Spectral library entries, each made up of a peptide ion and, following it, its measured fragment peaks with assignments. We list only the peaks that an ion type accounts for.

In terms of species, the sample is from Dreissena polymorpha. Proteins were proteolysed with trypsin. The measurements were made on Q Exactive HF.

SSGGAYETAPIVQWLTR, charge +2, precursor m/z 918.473
136.08 21 [imm(Y)]
147.08 2 [a2]
159.09 2 [imm(W)]
175.12 14 [y1]
183.15 2 [int(PI-CO)]
186.09 2 [int(GGA)]
187.14 2 [int(LT-CO)]
202.08 2 [int(SGG)]
207.11 2 [int(AY-CO)]
211.14 2 [int(PI)]
215.14 2 [int(LT)]
228.14 2 [int(VQ)]
235.11 2 [int(AY)]
271.10 2 [b4-H2O]
273.12 2 [int(SGGA)]
276.17 5 [y2]
289.11 4 [b4]
293.11 10 [int(YE)]
332.16 4 [a5]
342.14 10 [b5-H2O]
349.15 2 [int(GGAY)]
360.15 11 [b5]
376.15 5 [int(YET-H2O)]
389.25 5 [y3]
394.16 4 [int(YET)]
495.22 2 [a6]
505.20 5 [b6-H2O]
523.22 2 [b6]
575.33 7 [y4]
634.24 2 [b7-H2O]
703.39 9 [y5]
802.46 8 [y6]
806.33 4 [b9-H2O]
1012.59 100 [y8]
1083.63 31 [y9]
1184.68 42 [y10]
1295.71 4 [y11-H2O]
1313.72 32 [y11]
1476.78 21 [y12]
Match confidence: almost certain, 99%

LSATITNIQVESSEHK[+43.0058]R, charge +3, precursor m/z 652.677
173.13 93 [a2]
175.12 76 [y1]
183.11 100 [b2-H2O]
201.12 88 [b2]
242.11 42 [int(SAT-H2O)]
254.15 55 [b3-H2O]
260.12 28 [int(SAT)]
311.17 21 [int(ITN-H2O)]
329.18 59 [int(ITN)]
346.21 12 [y2]
355.20 61 [b4-H2O]
373.21 28 [b4]
483.27 27 [y3]
685.35 13 [y11^2]
699.35 22 [y5]
735.87 28 [y12^2]
786.39 71 [y6]
898.41 28 [y7-NH3]
915.43 83 [y7]
997.47 36 [y8-NH3]
1014.49 71 [y8]
1125.53 50 [y9-NH3]
1142.55 79 [y9]
1369.67 21 [y11]
Match confidence: highly likely, 90%